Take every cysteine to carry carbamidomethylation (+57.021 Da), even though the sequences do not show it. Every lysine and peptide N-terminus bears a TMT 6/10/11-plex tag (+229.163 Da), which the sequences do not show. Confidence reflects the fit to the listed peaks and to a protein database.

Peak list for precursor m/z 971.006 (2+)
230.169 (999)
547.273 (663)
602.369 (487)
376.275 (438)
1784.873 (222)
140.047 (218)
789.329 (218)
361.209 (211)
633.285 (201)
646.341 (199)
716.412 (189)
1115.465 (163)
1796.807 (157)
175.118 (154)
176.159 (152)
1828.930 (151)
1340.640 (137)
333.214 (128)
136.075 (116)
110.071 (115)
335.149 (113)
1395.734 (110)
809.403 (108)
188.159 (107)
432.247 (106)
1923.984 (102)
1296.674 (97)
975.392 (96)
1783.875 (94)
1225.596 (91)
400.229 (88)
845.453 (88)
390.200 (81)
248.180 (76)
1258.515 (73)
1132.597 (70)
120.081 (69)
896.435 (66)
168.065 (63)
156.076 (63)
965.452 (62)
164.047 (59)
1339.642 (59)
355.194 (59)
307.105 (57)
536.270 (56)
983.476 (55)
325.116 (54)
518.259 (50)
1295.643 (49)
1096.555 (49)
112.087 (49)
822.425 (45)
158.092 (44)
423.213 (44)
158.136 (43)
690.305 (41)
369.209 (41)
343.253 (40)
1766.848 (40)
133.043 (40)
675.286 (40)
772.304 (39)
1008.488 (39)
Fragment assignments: tag ion = 230.169, b3 = 547.273, y3 = 602.369, y1 = 376.275, b1 = 361.209, b4 = 646.341, y4 = 716.412, a1 = 333.214, imm. Y = 136.075, b5 = 809.403, b2 = 432.247, b9 = 1225.596, y5 = 845.453, y8 = 1132.597, b6 = 896.435, b7-H2O = 965.452, b10 = 1339.642, b7 = 983.476, b8 = 1096.555
Rank 1: MADVYSSLENPEK (99%)
PTMs: only the fixed ones; Chemical formula: C79[13C]8H139N17[15N]2O28S; Share of listed intensity explained: 51%; Bond coverage: 11 of 12; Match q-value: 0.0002; Source protein: Uncharacterized protein (NEMVEDRAFT_v1g209135, A7SA68); Taxon: Nematostella vectensis

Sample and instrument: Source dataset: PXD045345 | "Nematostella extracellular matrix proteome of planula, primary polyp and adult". The sample was sourced from Nematostella vectensis. The sample: material: decellularized mesoglea (extracellular matrix). The peptides come from proteins digested with trypsin. Spectra from Q Exactive.